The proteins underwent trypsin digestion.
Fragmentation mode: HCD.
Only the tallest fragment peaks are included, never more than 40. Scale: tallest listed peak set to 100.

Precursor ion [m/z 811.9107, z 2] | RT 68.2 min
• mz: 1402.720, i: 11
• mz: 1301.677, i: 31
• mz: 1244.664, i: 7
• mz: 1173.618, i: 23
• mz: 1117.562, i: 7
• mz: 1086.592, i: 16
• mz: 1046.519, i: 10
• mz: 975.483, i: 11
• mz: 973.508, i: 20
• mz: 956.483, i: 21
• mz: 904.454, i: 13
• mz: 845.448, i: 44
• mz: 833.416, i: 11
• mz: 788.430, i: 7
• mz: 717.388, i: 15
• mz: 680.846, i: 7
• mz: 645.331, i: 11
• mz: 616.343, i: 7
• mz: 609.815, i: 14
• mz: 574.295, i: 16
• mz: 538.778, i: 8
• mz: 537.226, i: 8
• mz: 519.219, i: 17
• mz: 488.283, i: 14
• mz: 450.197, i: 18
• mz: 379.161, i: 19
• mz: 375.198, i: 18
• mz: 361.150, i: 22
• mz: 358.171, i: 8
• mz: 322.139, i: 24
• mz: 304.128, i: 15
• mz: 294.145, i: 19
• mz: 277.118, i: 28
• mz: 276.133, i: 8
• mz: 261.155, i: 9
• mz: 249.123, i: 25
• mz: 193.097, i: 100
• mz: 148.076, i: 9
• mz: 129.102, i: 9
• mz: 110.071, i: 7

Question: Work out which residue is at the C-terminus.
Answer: Lysine, symbol K.

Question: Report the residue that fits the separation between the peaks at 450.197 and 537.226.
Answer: Subtraction gives 87.029, which matches the residue mass of serine (S) (87.032).

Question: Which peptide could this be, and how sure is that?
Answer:
1) (+57.02)-YTGASLQGATQLNNK	probable, 85%
2) something else	unlikely, 15%

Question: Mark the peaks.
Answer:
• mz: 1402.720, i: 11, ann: y14
• mz: 1301.677, i: 31, ann: y13
• mz: 1244.664, i: 7, ann: y12
• mz: 1173.618, i: 23, ann: y11
• mz: 1117.562, i: 7, ann: unknown
• mz: 1086.592, i: 16, ann: y10
• mz: 1046.519, i: 10, ann: unknown
• mz: 975.483, i: 11, ann: unknown
• mz: 973.508, i: 20, ann: y9
• mz: 956.483, i: 21, ann: y9-NH3
• mz: 904.454, i: 13, ann: unknown
• mz: 845.448, i: 44, ann: y8
• mz: 833.416, i: 11, ann: unknown
• mz: 788.430, i: 7, ann: y7
• mz: 717.388, i: 15, ann: y6
• mz: 680.846, i: 7, ann: unknown
• mz: 645.331, i: 11, ann: unknown
• mz: 616.343, i: 7, ann: y5
• mz: 609.815, i: 14, ann: unknown
• mz: 574.295, i: 16, ann: unknown
• mz: 538.778, i: 8, ann: unknown
• mz: 537.226, i: 8, ann: b5
• mz: 519.219, i: 17, ann: b5-H2O
• mz: 488.283, i: 14, ann: y4
• mz: 450.197, i: 18, ann: b4
• mz: 379.161, i: 19, ann: b3
• mz: 375.198, i: 18, ann: y3
• mz: 361.150, i: 22, ann: b3-H2O
• mz: 358.171, i: 8, ann: y3-NH3
• mz: 322.139, i: 24, ann: b2
• mz: 304.128, i: 15, ann: b2-H2O
• mz: 294.145, i: 19, ann: a2
• mz: 277.118, i: 28, ann: unknown
• mz: 276.133, i: 8, ann: unknown
• mz: 261.155, i: 9, ann: y2
• mz: 249.123, i: 25, ann: unknown
• mz: 193.097, i: 100, ann: a1
• mz: 148.076, i: 9, ann: unknown
• mz: 129.102, i: 9, ann: y1-H2O
• mz: 110.071, i: 7, ann: unknown

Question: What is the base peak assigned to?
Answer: m/z 193.097 is a1: the first residue (Y), charge 1+, minus CO.